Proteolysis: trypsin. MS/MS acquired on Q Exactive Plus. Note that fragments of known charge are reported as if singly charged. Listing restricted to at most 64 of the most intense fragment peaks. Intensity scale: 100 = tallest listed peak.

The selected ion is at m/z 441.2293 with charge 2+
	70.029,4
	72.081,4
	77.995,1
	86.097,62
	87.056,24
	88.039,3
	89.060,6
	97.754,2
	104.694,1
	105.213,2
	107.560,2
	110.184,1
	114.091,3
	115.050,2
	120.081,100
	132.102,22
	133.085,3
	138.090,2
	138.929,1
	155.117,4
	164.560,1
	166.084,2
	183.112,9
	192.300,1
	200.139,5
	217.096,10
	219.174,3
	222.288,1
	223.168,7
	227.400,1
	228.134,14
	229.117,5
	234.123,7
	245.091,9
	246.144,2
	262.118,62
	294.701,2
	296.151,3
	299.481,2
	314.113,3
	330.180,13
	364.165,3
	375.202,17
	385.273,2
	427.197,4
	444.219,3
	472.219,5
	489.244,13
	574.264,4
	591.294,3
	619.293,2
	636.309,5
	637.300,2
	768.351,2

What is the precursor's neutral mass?
Result 880.444 Da; calc: (m/z − 1.00728) × 2.

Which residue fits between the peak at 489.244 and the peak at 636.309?
The spacing comes out at 147.065. That corresponds to phenylalanine (F), residue mass 147.068.

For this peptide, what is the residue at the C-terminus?
Leucine or isoleucine, L/I.

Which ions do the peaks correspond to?
132.102 is y1 +L; 246.144 is y2 +N; 262.118 is b2 +FN; 375.202 is b3 +L; 489.244 is b4 +N; 636.309 is b5 +F; 114.091 is y1-H2O; 228.134 is y2-H2O; 229.117 is y2-NH3; 245.091 is b2-NH3; 472.219 is b4-NH3; 234.123 is a2; 86.097 is Imm-L/I; 87.056 is Imm-N; 120.081 is Imm-F

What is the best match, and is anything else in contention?
FNLNFNL, probable